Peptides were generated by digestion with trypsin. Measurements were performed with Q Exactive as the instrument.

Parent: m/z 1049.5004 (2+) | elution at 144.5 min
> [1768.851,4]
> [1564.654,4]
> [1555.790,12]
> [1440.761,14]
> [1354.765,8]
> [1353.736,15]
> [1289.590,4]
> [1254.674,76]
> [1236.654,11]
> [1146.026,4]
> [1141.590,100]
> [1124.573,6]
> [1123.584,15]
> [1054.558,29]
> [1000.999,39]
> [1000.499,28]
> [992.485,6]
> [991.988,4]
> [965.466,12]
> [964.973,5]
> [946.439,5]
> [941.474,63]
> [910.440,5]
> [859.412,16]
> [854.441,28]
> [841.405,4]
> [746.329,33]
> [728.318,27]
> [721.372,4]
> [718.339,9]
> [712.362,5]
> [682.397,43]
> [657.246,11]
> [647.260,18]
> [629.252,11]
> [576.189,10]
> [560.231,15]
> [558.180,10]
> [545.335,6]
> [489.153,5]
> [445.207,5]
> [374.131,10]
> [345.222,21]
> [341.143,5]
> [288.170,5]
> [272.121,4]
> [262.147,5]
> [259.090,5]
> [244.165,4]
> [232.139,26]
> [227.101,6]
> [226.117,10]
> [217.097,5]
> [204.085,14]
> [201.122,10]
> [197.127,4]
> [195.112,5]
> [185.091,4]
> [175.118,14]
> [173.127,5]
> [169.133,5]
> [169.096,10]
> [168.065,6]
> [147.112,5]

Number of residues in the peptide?
Residue count: 19.

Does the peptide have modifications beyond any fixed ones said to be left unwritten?
Yes, the peptide has phosphorylation on S2.

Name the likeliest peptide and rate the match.
VS[+79.9663]FEDSVISLSGDHSIIGR
Confidence in the match: 0.99

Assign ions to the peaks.
b2-H3PO4 169.096, int. IS-CO 173.127, y1 175.118, int. IS 201.122, y2 232.139, y3 345.222, b4-H3PO4 445.207, y5 545.335, b5-H3PO4 560.231, b6-H3PO4 647.260, y6 682.397, b7-H3PO4 746.329, y8 854.441, b8-H3PO4 859.412, y9 941.474, b9-H3PO4 946.439, prec-H3PO4++ 1000.499, prec-H3PO4++ isotope 1000.999, y10 1054.558, y11-H2O 1123.584, y11-NH3 1124.573, y11 1141.590, y12-H2O 1236.654, y12 1254.674, y13 1353.736, y14 1440.761, y15 1555.790, b17-H3PO4 1768.851

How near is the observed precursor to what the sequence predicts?
The calculated m/z equals 1049.4963; accordingly, the error equals +3.9 ppm.